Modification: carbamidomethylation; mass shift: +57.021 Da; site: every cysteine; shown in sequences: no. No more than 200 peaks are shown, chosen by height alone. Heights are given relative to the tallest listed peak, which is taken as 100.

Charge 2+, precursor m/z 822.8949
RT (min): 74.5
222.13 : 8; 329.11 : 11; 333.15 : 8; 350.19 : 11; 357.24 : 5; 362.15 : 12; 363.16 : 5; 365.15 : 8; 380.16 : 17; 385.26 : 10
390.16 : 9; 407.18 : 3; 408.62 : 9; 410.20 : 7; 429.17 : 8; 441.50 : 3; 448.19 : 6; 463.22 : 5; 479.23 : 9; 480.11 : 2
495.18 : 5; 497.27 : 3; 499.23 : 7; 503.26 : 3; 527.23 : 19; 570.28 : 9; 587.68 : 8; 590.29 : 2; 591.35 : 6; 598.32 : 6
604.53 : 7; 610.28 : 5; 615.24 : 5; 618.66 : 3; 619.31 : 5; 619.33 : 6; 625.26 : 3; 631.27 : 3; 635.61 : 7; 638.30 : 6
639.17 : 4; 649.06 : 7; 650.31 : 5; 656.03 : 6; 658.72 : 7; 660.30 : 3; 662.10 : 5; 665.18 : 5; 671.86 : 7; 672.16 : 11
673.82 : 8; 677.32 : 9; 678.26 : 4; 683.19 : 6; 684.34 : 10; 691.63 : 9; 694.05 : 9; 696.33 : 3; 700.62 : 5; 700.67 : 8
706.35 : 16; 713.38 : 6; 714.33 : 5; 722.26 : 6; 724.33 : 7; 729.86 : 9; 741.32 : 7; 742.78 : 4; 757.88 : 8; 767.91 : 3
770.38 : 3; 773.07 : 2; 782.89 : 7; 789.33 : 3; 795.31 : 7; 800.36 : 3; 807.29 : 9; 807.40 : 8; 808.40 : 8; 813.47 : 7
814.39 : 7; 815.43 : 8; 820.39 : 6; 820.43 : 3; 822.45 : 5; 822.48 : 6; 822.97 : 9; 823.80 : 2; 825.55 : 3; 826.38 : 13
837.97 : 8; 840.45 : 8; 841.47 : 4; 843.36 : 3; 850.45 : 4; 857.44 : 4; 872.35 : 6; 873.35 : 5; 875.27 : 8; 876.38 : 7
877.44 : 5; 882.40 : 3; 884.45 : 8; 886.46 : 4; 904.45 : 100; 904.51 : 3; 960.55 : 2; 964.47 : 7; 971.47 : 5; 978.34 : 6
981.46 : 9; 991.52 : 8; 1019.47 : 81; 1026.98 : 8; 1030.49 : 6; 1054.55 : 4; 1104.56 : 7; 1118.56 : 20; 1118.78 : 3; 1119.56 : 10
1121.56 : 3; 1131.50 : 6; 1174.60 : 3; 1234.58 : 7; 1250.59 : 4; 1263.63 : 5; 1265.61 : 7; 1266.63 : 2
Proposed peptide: MFTFVDPTSM[Oxidation]SPLR
Conf.: 99%
Also possible: -
Mods: oxidation on M10 | Molecular formula: C73H113N17O22S2 | Monoisotopic mass: 1643.7688 Da | Error: +3.9 ppm | Intensity explained: 36% | Backbone bonds with an ion: 8 of 13 | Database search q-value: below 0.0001 | Protein match: Zona pellucida sperm-binding protein 4 (A0A673XM29) | Precursor neutral mass: 1643.775 Da
Annotation:
* 385.26 = y3+
* 619.33 = y5+
* 706.35 = y6+
* 807.40 = y7+
* 904.45 = y8+
* 1019.47 = y9+
* 1118.56 = y10+
* 1265.61 = y11+
* 380.16 = b3+
* 527.23 = b4+
* 741.32 = b6+
* 840.45 = y8-CH4SO+
* 886.46 = y8-H2O+
* 1054.55 = y10-CH4SO+
* 362.15 = b3-H2O+
* 820.39 = b7-H2O+
* 499.23 = a4+
* 814.39 = precursor-NH3++
* 463.22 = internal TFVD
* 363.16 = b3-H2O+ iso1
* 1119.56 = y10+ iso1

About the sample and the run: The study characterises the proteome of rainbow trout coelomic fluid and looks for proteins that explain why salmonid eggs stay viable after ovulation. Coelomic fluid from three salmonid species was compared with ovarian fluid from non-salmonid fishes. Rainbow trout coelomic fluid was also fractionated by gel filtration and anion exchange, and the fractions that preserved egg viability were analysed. Protease for the digest: trypsin. MS instrument: timsTOF Pro.